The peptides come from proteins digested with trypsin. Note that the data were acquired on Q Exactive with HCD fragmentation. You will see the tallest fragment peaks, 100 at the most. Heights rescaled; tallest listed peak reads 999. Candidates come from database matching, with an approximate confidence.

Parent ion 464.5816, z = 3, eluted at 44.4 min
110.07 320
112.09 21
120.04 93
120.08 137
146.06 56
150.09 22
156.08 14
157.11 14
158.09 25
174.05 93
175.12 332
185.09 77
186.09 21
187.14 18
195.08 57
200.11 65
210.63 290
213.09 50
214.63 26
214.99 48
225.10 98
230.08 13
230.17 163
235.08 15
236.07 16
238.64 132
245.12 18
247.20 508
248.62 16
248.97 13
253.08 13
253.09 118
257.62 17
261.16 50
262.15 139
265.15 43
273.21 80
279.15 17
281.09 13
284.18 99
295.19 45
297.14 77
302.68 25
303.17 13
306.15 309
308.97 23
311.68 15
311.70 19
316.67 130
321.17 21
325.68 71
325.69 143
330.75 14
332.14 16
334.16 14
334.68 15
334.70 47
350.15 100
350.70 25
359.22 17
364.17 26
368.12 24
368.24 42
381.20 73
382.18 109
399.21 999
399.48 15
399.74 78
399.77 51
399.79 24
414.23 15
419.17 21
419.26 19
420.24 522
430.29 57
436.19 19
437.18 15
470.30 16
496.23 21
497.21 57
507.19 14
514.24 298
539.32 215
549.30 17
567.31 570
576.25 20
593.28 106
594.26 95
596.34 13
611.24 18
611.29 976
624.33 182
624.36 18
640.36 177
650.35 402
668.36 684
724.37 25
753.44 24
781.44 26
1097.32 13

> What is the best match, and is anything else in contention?
[+229.1629]-W[+3.9949]FTIPDHSR - very likely, 90%

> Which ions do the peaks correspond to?
175.12 → y1 +R
262.15 → y2 +S
399.21 → y3 +H
200.11 → y3^2
514.24 → y4 +D
257.62 → y4^2
611.29 → y5 +P
306.15 → y5^2
724.37 → y6 +I
420.24 → b1 +[+229.1629]-W[+3.9949]
567.31 → b2 +F
668.36 → b3 +T
781.44 → b4 +I
157.11 → y1-H2O
158.09 → y1-NH3
245.12 → y2-NH3
381.20 → y3-H2O
382.18 → y3-NH3
496.23 → y4-H2O
497.21 → y4-NH3
248.62 → y4-H2O^2
593.28 → y5-H2O
594.26 → y5-NH3
297.14 → y5-H2O^2
549.30 → b2-H2O
650.35 → b3-H2O
539.32 → a2
640.36 → a3
753.44 → a4
185.09 → PD-CO internal
213.09 → PD internal
225.10 → HS internal
253.09 → DH internal
350.15 → PDH internal
437.18 → PDHS internal
110.07 → H immonium
112.09 → R-NH3 immonium
120.08 → F immonium
230.17 → whole tag